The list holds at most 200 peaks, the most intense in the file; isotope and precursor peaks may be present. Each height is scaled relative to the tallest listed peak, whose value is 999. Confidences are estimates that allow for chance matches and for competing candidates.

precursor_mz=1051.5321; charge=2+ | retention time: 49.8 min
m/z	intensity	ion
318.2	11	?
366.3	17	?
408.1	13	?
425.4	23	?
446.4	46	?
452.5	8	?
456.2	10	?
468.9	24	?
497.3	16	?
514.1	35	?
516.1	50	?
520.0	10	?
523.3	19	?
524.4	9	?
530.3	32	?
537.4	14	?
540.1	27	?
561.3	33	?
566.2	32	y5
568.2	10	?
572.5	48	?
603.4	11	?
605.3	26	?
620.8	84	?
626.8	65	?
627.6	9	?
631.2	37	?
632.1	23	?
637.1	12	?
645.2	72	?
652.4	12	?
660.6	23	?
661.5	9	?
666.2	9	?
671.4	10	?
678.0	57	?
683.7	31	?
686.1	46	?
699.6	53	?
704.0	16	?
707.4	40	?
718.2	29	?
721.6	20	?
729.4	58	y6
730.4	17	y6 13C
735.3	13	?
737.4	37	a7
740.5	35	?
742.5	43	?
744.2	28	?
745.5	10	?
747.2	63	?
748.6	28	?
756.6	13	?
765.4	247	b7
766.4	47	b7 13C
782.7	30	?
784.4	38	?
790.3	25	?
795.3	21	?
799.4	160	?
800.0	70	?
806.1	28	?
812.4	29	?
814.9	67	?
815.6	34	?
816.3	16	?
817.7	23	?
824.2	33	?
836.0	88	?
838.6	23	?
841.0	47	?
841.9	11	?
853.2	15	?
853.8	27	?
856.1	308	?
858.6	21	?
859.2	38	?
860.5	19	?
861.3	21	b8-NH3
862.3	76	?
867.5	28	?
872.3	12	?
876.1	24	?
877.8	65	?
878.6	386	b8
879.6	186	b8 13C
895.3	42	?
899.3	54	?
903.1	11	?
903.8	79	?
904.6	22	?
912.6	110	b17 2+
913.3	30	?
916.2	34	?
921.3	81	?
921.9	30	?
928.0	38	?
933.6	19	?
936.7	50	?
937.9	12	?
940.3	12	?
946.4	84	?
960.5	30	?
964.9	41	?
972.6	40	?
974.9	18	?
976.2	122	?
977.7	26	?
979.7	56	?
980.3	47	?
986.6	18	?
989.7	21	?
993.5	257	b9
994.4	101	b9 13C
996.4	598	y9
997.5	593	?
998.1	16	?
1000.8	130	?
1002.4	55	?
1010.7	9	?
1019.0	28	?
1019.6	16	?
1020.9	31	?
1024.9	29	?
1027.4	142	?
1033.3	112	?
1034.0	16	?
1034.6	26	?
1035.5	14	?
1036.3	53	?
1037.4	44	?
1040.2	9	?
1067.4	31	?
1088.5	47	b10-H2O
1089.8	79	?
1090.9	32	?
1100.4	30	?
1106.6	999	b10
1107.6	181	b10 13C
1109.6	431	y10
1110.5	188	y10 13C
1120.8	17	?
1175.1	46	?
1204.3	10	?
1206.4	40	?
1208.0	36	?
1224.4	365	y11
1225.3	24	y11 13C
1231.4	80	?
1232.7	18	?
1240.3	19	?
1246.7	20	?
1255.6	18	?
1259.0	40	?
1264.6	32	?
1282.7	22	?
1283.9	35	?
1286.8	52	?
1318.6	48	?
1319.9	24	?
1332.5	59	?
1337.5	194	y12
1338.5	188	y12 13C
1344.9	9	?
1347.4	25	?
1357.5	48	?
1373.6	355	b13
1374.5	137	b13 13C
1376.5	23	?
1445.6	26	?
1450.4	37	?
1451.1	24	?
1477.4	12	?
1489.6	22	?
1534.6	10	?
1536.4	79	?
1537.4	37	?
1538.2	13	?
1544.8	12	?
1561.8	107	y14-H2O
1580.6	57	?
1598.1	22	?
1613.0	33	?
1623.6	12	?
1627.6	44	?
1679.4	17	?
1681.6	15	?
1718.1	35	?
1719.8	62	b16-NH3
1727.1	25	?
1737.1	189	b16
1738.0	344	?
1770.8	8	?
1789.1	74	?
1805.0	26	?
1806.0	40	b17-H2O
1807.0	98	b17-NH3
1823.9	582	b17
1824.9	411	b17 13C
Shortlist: {"GHNDVEIIDLPGIYSLSPY": 0.99}
Formula: C96H144N22O31
Calculated monoisotopic mass: 2101.0368 Da
Error: +6.1 ppm
Bond coverage: 8 of 18

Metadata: Species listed for the study: Acetobacterium wieringae and Anaerotignum neopropionicum DSM 3847. Sample conditions: strain: Acetobacterium wieringae strain JM + Anaerotignum neopropionicum DSM 3847; material: cell pellet; treatment: carbon monoxide with 20 mM acetate; medium: basal medium with 1 mM formate, 0.1 g/L yeast extract, 20 mM acetate, CO/N2/CO2 (50:30:20) headspace; time: day 4; extract: SDS lysate, in-gel trypsin digest; fraction: gel slice 1. Digestion enzyme: trypsin. Instrument: LTQ Orbitrap, CID. MS2 resolution: low (0.5 m/z tolerance).